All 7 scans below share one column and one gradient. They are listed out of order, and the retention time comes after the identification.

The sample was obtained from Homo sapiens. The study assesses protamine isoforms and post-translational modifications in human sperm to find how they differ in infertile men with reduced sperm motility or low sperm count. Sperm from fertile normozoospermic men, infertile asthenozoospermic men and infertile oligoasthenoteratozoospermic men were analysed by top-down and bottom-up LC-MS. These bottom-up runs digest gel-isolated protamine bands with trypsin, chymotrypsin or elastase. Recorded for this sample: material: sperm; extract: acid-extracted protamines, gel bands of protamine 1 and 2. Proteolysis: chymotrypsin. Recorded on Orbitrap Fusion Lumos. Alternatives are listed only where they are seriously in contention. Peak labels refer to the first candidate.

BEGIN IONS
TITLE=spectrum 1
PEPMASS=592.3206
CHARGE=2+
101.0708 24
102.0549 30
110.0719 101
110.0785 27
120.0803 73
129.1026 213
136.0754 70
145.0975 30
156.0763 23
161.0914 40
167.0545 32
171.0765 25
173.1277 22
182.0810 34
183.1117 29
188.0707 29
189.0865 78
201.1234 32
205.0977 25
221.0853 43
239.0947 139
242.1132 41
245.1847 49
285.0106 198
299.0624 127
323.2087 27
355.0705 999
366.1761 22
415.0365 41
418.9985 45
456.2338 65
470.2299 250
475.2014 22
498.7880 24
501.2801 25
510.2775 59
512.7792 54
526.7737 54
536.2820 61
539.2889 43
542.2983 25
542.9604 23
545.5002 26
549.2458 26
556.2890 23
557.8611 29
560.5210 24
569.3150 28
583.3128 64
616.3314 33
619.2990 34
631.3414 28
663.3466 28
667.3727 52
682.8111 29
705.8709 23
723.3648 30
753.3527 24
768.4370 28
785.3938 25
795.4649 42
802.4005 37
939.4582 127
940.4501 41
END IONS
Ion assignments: 245.1847 (y2), 667.3727 (y6), 795.4649 (y7), 189.0865 (b2), 616.3314 (b6), 802.4005 (b8), 939.4582 (b9), 470.2299 (b9²⁺), 526.7737 (b10²⁺), 171.0765 (b2-H2O), 242.1132 (b3-H2O), 161.0914 (a2), 583.3128 (precursor-H2O²⁺), 102.0549 (Imm-E), 110.0719 (Imm-H)
Best candidate: TSAEKVGEHIL (0.99)
Retention time: 16.3 min

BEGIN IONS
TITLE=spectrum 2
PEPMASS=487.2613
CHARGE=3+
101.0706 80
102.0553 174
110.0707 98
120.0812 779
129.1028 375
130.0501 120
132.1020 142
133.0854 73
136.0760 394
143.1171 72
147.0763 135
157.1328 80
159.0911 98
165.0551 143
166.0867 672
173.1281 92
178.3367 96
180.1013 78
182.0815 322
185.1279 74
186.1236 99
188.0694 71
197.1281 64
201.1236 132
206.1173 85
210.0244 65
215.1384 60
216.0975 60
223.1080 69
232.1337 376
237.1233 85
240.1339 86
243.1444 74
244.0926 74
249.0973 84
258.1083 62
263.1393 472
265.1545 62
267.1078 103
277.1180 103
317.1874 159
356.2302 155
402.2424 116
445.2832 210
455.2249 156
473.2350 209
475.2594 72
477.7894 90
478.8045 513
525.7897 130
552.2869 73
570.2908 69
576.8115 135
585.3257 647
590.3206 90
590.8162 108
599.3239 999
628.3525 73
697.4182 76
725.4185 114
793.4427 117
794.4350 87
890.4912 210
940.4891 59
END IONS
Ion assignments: 166.0867 (y1), 263.1393 (y2), 793.4427 (y7), 890.4912 (y8), 473.2350 (b4), 237.1233 (b4²⁺), 570.2908 (b5), 525.7897 (b10²⁺), 599.3239 (b11²⁺), 240.1339 (b2-H2O), 455.2249 (b4-H2O), 590.3206 (b11-H2O²⁺), 590.8162 (b11-NH3²⁺), 101.0706 (Imm-Q), 102.0553 (Imm-E), 120.0812 (Imm-F)
Best candidate: KEQSPPGLRGFPF (0.99)
Retention time: 22.0 min

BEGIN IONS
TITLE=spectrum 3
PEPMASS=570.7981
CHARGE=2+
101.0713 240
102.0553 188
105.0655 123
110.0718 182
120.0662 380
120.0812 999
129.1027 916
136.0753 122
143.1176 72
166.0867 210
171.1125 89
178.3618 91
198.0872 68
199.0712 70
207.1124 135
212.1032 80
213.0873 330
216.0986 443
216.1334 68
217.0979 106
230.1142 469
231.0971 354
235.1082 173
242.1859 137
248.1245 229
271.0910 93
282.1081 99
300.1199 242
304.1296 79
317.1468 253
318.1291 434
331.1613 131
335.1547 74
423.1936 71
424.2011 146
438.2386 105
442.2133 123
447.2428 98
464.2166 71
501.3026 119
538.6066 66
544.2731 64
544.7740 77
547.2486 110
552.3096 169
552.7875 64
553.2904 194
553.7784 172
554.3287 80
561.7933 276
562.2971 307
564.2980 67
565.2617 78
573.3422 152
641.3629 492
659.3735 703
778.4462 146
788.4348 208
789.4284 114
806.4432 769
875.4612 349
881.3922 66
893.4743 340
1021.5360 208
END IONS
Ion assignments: 120.0662 (y1), 248.1245 (y2), 335.1547 (y3), 242.1859 (b2), 501.3026 (b5), 659.3735 (b7), 806.4432 (b8), 893.4743 (b9), 447.2428 (b9²⁺), 1021.5360 (b10), 102.0553 (y1-H2O), 230.1142 (y2-H2O), 231.0971 (y2-NH3), 317.1468 (y3-H2O), 318.1291 (y3-NH3), 464.2166 (y4-H2O), 881.3922 (y9-H2O), 554.3287 (b6-H2O), 641.3629 (b7-H2O), 788.4348 (b8-H2O), 789.4284 (b8-NH3), 875.4612 (b9-H2O), 438.2386 (b9-H2O²⁺), 778.4462 (a8), 561.7933 (precursor-H2O²⁺), 198.0872 (int SQ-H2O), 207.1124 (int SF-CO), 216.0986 (int SQ), 217.0979 (int SF-H2O), 235.1082 (int SF), 331.1613 (int STAA), 101.0713 (Imm-Q), 120.0812 (Imm-F), 562.2971 (precursor-H2O²⁺ iso1)
Best candidate: KLSTAASFSQT (0.99)
Retention time: 15.8 min

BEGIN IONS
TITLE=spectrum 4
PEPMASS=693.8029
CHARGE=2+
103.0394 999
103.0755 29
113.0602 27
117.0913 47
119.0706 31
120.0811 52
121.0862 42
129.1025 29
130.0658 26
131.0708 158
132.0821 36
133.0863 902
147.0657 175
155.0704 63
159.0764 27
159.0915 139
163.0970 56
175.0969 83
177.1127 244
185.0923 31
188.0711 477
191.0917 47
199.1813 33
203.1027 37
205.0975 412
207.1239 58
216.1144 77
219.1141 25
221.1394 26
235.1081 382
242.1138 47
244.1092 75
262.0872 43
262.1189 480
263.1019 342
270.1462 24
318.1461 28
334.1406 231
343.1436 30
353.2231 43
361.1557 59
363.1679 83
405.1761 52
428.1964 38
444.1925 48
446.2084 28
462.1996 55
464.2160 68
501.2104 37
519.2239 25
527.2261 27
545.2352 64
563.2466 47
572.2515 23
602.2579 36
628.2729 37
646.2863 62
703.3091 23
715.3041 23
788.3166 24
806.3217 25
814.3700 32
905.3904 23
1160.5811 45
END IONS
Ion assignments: 205.0975 (y1), 262.1189 (y2), 363.1679 (y3), 464.2160 (y4), 263.1019 (b2), 334.1406 (b3), 405.1761 (b4), 462.1996 (b5), 563.2466 (b6), 244.1092 (y2-H2O), 446.2084 (y4-H2O), 444.1925 (b5-H2O), 545.2352 (b6-H2O), 646.2863 (b7-H2O), 806.3217 (b8-H2O), 905.3904 (b9-H2O), 235.1081 (a2), 343.1436 (int TC[Carbamidomethyl]V-H2O), 361.1557 (int TC[Carbamidomethyl]V), 120.0811 (Imm-F), 159.0915 (Imm-W)
Best candidate: DFAAGTTC[Carbamidomethyl]VTTGW (0.99)
Retention time: 23.4 min

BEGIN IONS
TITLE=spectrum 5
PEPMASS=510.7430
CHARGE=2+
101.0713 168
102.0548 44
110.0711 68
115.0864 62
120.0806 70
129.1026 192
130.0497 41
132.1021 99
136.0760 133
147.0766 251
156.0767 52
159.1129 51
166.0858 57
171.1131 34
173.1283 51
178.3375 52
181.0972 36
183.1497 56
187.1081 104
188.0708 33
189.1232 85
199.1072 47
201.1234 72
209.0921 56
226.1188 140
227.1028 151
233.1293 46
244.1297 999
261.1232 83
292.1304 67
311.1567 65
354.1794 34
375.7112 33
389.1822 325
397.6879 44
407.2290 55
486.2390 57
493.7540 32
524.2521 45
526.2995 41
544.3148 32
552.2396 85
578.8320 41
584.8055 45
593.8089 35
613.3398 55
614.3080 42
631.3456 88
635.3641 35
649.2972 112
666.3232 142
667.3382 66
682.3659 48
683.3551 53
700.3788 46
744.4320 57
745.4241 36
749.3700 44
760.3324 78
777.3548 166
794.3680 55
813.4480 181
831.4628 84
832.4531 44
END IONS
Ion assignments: 147.0766 (y1), 244.1297 (y2), 261.1232 (b2), 389.1822 (b3), 486.2390 (b4), 649.2972 (b5), 777.3548 (b6), 130.0497 (y1-NH3), 226.1188 (y2-H2O), 227.1028 (y2-NH3), 354.1794 (y3-H2O), 760.3324 (b6-NH3), 233.1293 (a2), 292.1304 (int YQ), 101.0713 (Imm-Q), 136.0760 (Imm-Y)
Best candidate: YPQPYQPQ (0.99)
Retention time: 17.6 min

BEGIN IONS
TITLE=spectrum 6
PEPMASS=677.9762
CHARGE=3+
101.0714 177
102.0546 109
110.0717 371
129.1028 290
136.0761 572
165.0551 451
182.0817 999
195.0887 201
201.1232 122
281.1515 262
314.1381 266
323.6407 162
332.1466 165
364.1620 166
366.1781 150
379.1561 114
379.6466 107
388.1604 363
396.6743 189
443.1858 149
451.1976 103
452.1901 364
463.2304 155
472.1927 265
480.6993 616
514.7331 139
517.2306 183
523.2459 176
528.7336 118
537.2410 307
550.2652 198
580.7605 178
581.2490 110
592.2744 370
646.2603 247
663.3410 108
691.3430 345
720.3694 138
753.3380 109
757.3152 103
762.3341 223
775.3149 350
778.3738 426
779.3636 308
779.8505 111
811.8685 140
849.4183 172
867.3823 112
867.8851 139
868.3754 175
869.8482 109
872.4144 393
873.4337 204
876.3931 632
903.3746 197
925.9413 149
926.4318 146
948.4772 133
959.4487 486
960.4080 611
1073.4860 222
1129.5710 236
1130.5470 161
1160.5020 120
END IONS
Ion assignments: 182.0817 (y1), 281.1515 (y2), 872.4144 (y7), 959.4487 (y8), 1129.5710 (y10), 195.0887 (b2), 332.1466 (b3), 517.2306 (b5), 646.2603 (b6), 323.6407 (b6²⁺), 775.3149 (b7), 388.1604 (b7²⁺), 903.3746 (b8), 452.1901 (b8²⁺), 960.4080 (b9), 480.6993 (b9²⁺), 1073.4860 (b10), 537.2410 (b10²⁺), 1160.5020 (b11), 580.7605 (b11²⁺), 762.3341 (b14²⁺), 811.8685 (b15²⁺), 876.3931 (b16²⁺), 925.9413 (b17²⁺), 314.1381 (b3-H2O), 757.3152 (b7-H2O), 379.1561 (b7-H2O²⁺), 379.6466 (b7-NH3²⁺), 443.1858 (b8-H2O²⁺), 472.1927 (b9-NH3²⁺), 528.7336 (b10-NH3²⁺), 753.3380 (b14-H2O²⁺), 867.3823 (b16-H2O²⁺), 867.8851 (b16-NH3²⁺), 201.1232 (int LS), 364.1620 (int PEH), 366.1781 (int EHV), 451.1976 (int SPEH), 463.2304 (int PEHV), 592.2744 (int PEHVE), 691.3430 (int PEHVEV), 101.0714 (Imm-Q), 102.0546 (Imm-E), 110.0717 (Imm-H), 136.0761 (Imm-Y)
Best candidate: GHHGQEEQGLSPEHVEVY (0.99)
Retention time: 16.8 min

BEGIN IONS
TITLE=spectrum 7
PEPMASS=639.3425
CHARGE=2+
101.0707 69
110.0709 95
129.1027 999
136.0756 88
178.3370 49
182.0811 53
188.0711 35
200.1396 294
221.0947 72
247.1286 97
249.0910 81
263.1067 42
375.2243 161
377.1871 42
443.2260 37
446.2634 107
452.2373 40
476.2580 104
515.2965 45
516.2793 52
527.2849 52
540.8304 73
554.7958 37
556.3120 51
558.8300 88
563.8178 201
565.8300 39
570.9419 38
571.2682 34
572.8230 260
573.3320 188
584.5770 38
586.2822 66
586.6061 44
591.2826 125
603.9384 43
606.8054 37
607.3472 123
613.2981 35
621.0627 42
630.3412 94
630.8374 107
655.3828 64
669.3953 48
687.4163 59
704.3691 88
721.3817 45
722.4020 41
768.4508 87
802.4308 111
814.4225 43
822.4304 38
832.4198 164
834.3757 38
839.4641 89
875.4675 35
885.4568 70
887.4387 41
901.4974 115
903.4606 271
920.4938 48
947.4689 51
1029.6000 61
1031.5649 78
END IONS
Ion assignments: 247.1286 (y2), 375.2243 (y3), 446.2634 (y4), 687.4163 (y6), 802.4308 (y7), 901.4974 (y8), 1029.6000 (y9), 515.2965 (y9²⁺), 565.8300 (y10²⁺), 249.0910 (b2), 377.1871 (b3), 476.2580 (b4), 591.2826 (b5), 704.3691 (b6), 832.4198 (b7), 903.4606 (b8), 452.2373 (b8²⁺), 1031.5649 (b9), 516.2793 (b9²⁺), 572.8230 (b10²⁺), 556.3120 (y5-H2O), 669.3953 (y6-H2O), 527.2849 (b5-CH4SO), 814.4225 (b7-H2O), 839.4641 (b8-CH4SO), 885.4568 (b8-H2O), 443.2260 (b8-H2O²⁺), 563.8178 (b10-H2O²⁺), 221.0947 (a2), 875.4675 (a8), 607.3472 (precursor-CH4SO²⁺), 630.3412 (precursor-H2O²⁺), 630.8374 (precursor-NH3²⁺), 200.1396 (int AK), 101.0707 (Imm-Q)
Best candidate: M[Oxidation]TKVDLQAKLD (0.99)
Retention time: 16.2 min